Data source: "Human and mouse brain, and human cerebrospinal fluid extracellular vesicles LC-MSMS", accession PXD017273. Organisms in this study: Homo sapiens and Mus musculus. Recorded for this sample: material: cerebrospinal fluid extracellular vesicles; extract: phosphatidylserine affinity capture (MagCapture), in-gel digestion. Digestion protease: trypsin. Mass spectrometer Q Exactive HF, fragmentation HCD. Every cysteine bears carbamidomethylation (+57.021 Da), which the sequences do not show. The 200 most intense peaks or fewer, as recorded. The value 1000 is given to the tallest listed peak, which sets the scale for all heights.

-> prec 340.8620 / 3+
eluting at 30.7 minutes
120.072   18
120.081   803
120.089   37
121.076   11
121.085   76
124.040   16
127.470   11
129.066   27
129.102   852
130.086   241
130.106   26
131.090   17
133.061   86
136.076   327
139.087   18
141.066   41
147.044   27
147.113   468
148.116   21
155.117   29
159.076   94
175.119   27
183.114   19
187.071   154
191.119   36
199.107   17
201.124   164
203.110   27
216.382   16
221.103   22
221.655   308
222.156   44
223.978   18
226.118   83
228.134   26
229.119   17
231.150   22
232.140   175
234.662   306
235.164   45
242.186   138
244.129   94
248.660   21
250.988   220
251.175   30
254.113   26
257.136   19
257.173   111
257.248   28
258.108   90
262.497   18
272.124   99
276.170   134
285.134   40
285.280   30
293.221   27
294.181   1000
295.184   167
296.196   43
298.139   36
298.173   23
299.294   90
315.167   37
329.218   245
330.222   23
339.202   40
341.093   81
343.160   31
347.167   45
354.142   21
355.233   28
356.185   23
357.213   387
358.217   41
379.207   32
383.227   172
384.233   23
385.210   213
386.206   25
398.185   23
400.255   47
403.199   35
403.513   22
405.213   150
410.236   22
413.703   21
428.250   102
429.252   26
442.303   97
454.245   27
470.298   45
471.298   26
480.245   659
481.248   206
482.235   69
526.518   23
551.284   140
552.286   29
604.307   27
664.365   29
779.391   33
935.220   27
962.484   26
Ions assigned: 147.113 = y1 +K, 294.181 = y2 +F, 480.245 = y4 +GE, 551.284 = y5 +A, 664.365 = y6 +I, 779.391 = y7 +D, 454.245 = y8^2+ +K, 242.186 = b2 +LK, 357.213 = b3 +D, 470.298 = b4 +I, 129.102 = y1-H2O, 130.086 = y1-NH3, 276.170 = y2-H2O, 405.213 = y3-H2O, 203.110 = y3-H2O^2+, 339.202 = b3-H2O, 329.218 = a3, 442.303 = a4, 129.066 = int AG, 159.076 = int GE-CO, 187.071 = int GE, 201.124 = int DI-CO, 229.119 = int DI, 244.129 = int KD, 258.108 = int AGE, 428.250 = int KDIA, 120.081 = Imm-F, 121.085 = Imm-F iso1, 130.106 = y1-H2O iso1, 131.090 = y1-NH3 iso1, 148.116 = y1 iso1, 295.184 = y2 iso1, 330.222 = a3 iso1, 358.217 = b3 iso1, 429.252 = int KDIA iso1, 471.298 = b4 iso1, 481.248 = y4 iso1, 552.286 = y5 iso1
Proposed peptide: LKDIAGEFK
Estimated confidence: secure, 99%
Modifications: none | Chemical formula: C47H77N11O14 | Monoisotopic mass: 1019.5651 Da | Share of listed intensity explained: 65% | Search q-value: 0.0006 | Protein: Atlastin-3 (ATL3, Q6DD88) | Protein positions: 282-290 | Species: Homo sapiens | Neutral mass: 1019.564 Da | Stretches of unproven order: G6-E7